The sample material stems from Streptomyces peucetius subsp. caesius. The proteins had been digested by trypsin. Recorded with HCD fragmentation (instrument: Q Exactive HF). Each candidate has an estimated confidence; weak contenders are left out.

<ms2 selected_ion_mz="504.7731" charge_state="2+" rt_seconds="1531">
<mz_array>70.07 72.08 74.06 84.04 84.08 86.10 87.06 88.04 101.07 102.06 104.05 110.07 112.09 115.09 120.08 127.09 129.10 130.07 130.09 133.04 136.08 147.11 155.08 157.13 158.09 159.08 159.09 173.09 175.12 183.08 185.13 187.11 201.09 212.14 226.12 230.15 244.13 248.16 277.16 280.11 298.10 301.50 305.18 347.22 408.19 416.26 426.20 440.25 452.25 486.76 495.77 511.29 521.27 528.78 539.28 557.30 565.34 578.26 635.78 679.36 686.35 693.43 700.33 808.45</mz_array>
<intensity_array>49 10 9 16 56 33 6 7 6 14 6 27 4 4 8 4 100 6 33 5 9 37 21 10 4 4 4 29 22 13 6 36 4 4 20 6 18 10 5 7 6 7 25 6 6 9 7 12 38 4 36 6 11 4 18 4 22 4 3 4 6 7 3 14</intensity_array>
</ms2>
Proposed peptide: EADKIFGTK
Posterior probability: 99%
Modified residues: none; Monoisotopic mass: 1007.5288 Da; Error: +2.9 ppm; Matched intensity: 64%; Backbone bonds with an ion: 8 of 8; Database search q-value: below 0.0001; Source protein: Alanine dehydrogenase (ald, A0ABY6IHQ3); Location: 205-213; Observed mass: 1007.532 Da; Order not fixed by the main ion series: none
Peaks accounted for: [(74.06, "immonium T"), (84.04, "immonium E-H2O"), (84.08, "immonium K-NH3"), (86.10, "immonium L/I"), (88.04, "immonium D"), (102.06, "a1"), (120.08, "immonium F"), (129.10, "y1-H2O"), (130.09, "y1-NH3"), (147.11, "y1"), (159.08, "internal-GT"), (173.09, "a2"), (183.08, "b2-H2O"), (201.09, "b2"), (230.15, "y2-H2O"), (244.13, "internal-DK"), (248.16, "y2"), (298.10, "b3-H2O"), (305.18, "y3"), (347.22, "y6 2+"), (426.20, "b4-H2O"), (440.25, "y8 2+"), (452.25, "y4"), (495.77, "precursor-H2O 2+"), (539.28, "b5-H2O"), (557.30, "b5"), (565.34, "y5"), (686.35, "b6-H2O"), (693.43, "y6"), (808.45, "y7")]